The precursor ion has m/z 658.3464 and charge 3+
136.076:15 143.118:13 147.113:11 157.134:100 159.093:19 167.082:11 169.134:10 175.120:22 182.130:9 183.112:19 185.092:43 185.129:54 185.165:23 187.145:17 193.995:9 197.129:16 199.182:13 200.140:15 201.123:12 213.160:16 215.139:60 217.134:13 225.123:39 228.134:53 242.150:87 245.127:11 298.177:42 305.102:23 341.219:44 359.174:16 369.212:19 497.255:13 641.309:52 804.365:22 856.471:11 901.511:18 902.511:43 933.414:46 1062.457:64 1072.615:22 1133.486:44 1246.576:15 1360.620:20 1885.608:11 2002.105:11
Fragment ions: 175.120: y1 +R | 497.255: y4 +HAN | 641.309: y6 +GS | 804.365: y7 +Y | 933.414: y8 +E | 1062.457: y9 +E | 1133.486: y10 +A | 1246.576: y11 +L | 1360.620: y12 +N | 185.129: b2 +AI | 369.212: b4-H2O | 157.134: a2 | 341.219: int(LLN) | 136.076: immonium Y
Hits: {"AITTLLNLAEEYGSHANR": "confident, 99%"}
Mods: none
Molecular formula: C85H137N25O29
Monoisotopic mass: 1972.0014 Da
Precursor error: +8.1 ppm
Explained intensity: 43%
Bond coverage: 10 of 17
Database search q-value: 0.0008
Protein: DNA ligase (SMACR_00082, A0A8S8ZKB7)
Protein positions: 335-352
Species: Sordaria macrospora

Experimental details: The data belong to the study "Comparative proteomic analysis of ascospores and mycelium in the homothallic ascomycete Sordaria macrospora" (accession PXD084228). Taxonomy: Sordaria macrospora. Experimental condition: genotype: wild type; medium: SWG medium. The proteins were cleaved with trypsin. Spectra from Q Exactive HF, fragmentation method HCD.